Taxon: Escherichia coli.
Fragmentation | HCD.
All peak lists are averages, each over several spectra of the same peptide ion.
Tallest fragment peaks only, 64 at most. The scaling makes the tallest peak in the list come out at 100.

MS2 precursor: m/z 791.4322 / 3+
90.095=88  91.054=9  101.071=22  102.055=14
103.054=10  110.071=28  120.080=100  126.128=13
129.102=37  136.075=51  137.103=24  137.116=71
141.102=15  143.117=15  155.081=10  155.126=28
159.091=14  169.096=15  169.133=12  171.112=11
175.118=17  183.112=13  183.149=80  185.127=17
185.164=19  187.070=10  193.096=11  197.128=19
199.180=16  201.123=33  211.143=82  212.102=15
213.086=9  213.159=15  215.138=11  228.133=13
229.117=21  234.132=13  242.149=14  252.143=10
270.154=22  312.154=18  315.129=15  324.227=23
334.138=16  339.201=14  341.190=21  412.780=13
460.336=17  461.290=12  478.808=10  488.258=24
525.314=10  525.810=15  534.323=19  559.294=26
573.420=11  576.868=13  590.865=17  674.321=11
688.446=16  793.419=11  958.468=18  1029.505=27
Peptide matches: none found